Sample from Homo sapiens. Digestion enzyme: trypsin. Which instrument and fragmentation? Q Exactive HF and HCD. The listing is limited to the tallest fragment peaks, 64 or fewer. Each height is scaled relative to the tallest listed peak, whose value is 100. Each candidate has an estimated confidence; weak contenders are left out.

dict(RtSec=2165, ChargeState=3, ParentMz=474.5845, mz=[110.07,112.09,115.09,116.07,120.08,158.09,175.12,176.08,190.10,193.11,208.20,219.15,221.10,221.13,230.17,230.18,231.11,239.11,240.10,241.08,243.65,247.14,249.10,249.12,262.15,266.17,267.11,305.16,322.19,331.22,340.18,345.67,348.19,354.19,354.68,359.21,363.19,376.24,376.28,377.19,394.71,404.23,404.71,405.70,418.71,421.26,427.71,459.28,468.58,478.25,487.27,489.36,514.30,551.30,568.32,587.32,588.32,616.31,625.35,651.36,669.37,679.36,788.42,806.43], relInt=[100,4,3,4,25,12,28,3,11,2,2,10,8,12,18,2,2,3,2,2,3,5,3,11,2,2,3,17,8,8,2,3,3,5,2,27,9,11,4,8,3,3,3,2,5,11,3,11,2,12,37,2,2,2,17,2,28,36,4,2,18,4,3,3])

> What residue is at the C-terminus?
Arginine (R).

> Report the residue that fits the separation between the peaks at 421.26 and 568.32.
Spacing 147.06 -> phenylalanine (F), residue mass 147.07.

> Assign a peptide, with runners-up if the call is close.
[+229.1629]-EQEHTFVFR
ID confidence: 99%

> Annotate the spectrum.
110.07 imm(H); 112.09 imm(R-NH3); 120.08 imm(F); 158.09 y1-NH3; 175.12 y1; 219.15 int(FV-CO); 221.10 int(HT-H2O); 221.13 int(TF-CO); 230.17 cleaved tag; 231.11 int(TF-H2O); 239.11 int(HT); 247.14 int(FV); 249.10 int(EH-H2O); 249.12 int(TF); 267.11 int(EH); 305.16 y2-NH3; 322.19 y2; 331.22 a1; 348.19 int(TFV); 359.21 b1; 377.19 b4²⁺; 394.71 y6-H2O²⁺; 404.23 y3-NH3; 418.71 b5-H2O²⁺; 421.26 y3; 427.71 b5²⁺; 459.28 a2; 468.58 parent-H2O³⁺; 487.27 b2; 551.30 y4-NH3; 568.32 y4; 588.32 a3; 616.31 b3; 651.36 y5-H2O; 669.37 y5; 788.42 y6-H2O; 806.43 y6